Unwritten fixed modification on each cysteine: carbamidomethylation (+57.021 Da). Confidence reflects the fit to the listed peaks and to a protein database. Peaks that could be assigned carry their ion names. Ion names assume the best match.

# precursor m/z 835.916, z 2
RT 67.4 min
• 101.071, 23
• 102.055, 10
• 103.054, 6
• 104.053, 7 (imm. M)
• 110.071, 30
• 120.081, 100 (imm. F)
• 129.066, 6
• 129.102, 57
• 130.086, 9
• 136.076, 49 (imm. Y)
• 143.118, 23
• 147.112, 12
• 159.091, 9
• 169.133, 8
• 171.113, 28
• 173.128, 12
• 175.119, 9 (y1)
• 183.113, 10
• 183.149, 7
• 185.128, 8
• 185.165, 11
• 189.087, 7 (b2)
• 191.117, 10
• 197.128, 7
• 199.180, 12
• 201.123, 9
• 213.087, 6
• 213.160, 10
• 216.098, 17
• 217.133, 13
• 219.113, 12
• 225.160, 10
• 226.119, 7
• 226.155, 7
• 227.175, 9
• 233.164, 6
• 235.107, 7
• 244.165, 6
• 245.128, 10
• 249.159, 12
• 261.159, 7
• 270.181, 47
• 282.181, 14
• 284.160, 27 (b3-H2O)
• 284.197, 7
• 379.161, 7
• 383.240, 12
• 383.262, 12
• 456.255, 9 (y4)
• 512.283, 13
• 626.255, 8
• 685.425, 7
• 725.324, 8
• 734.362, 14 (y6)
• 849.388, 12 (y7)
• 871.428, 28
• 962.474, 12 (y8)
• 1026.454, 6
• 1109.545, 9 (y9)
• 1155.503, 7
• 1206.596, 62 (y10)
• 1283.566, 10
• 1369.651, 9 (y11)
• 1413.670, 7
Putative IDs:
1. TSIYPFLDFMPSPR (99%)
Elemental formula: C79H115N17O21S | Calculated monoisotopic mass: 1669.8174 Da | Explained intensity: 34% | Backbone bonds with an ion: 9 of 13 | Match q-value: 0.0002 | Residues whose order the peaks leave open: T1-S2, F9-M10, P11-P13

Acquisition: Proteins were subjected to digestion with trypsin. Analysis was carried out on Q Exactive HF-X.